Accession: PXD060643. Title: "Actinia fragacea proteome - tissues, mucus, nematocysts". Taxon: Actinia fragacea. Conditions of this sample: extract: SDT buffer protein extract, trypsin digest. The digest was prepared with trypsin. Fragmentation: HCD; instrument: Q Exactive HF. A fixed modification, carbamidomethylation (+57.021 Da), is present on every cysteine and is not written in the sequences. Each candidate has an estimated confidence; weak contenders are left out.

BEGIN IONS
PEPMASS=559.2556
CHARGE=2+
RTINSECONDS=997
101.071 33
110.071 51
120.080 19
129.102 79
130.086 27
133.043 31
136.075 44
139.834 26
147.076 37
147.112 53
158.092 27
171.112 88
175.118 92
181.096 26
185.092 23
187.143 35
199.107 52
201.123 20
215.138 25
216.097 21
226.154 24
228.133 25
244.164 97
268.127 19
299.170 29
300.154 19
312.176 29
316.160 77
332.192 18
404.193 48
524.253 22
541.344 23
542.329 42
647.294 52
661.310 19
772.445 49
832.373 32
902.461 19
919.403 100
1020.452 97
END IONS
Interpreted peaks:
147.112 y1 +K
244.164 y2 +P
404.193 y3 +C
647.294 y5 +GW
832.373 y7 +GQ
919.403 y8 +S
1020.452 y9 +T
199.107 b2 +PT
129.102 y1-18
130.086 y1-17
226.154 y2-18
181.096 b2-18
268.127 b3-18
171.112 a2
101.071 imm(Q)
133.043 imm(C(cam))
Putative IDs:
- PTSGQGWCPK (near certain, 99%)
Modifications: only the fixed ones | Elemental formula: C48H72N14O15S | Calculated monoisotopic mass: 1116.5022 Da | Protein match: Uncharacterized protein LOC116296722 (LOC116296722, A0A6P8HZ03) | Location: 2282-2291 | Measured neutral mass: 1116.497 Da | Order not fixed by the main ion series: G4-Q5, G6-W7